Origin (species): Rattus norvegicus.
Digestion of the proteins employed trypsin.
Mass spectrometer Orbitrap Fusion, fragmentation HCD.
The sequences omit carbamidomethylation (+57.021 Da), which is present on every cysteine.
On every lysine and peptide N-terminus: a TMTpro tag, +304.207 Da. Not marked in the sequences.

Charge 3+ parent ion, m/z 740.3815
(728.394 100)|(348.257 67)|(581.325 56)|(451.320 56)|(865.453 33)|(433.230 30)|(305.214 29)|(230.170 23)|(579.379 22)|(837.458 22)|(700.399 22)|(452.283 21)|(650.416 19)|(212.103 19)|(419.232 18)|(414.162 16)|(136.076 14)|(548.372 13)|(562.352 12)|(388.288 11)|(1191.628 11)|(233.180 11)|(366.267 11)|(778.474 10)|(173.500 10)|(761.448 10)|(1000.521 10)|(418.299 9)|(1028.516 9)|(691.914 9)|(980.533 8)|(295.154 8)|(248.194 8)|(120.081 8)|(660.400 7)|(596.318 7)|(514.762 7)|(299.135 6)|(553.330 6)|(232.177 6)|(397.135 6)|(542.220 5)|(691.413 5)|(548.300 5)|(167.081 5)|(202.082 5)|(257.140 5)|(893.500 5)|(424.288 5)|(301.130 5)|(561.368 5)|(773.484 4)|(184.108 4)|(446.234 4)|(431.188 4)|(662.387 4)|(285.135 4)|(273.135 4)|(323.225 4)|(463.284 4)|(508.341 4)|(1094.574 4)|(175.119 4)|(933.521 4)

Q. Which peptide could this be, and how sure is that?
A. FEFHYPNSDQAQK (confidence 0.99)

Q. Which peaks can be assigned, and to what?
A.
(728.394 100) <b3>|(348.257 67) <unknown>|(581.325 56) <b2>|(451.320 56) <y1>|(865.453 33) <b4>|(433.230 30) <b4^2>|(305.214 29) <tag ion>|(230.170 23) <unknown>|(579.379 22) <y2>|(837.458 22) <a4>|(700.399 22) <a3>|(452.283 21) <b1>|(650.416 19) <y3>|(212.103 19) <int(PN)>|(419.232 18) <unknown>|(414.162 16) <int(PNSD)>|(136.076 14) <imm Y>|(548.372 13) <unknown>|(562.352 12) <y2-NH3>|(388.288 11) <unknown>|(1191.628 11) <y8>|(233.180 11) <unknown>|(366.267 11) <unknown>|(778.474 10) <y4>|(173.500 10) <unknown>|(761.448 10) <y4-NH3>|(1000.521 10) <a5>|(418.299 9) <unknown>|(1028.516 9) <b5>|(691.914 9) <unknown>|(980.533 8) <y6>|(295.154 8) <unknown>|(248.194 8) <unknown>|(120.081 8) <imm F>|(660.400 7) <unknown>|(596.318 7) <y8^2>|(514.762 7) <b5^2>|(299.135 6) <int(PNS)>|(553.330 6) <a2>|(232.177 6) <unknown>|(397.135 6) <unknown>|(542.220 5) <int(PNSDQ)>|(691.413 5) <unknown>|(548.300 5) <unknown>|(167.081 5) <unknown>|(202.082 5) <int(NS)>|(257.140 5) <int(FH-CO)>|(893.500 5) <y5>|(424.288 5) <a1>|(301.130 5) <int(HY)>|(561.368 5) <y2-H2O>|(773.484 4) <unknown>|(184.108 4) <int(PN-CO)>|(446.234 4) <unknown>|(431.188 4) <unknown>|(662.387 4) <unknown>|(285.135 4) <int(FH)>|(273.135 4) <int(HY-CO)>|(323.225 4) <unknown>|(463.284 4) <unknown>|(508.341 4) <unknown>|(1094.574 4) <y7>|(175.119 4) <unknown>|(933.521 4) <unknown>

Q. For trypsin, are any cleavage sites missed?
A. Missed cleavages: none.

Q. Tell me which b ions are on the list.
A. b1, b2, b3, b4 and b5.

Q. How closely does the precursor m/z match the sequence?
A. The error is -3.5 ppm, given a calculated m/z of 740.3841.

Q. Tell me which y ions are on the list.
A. y1, y2, y3, y4, y5, y6, y7 and y8.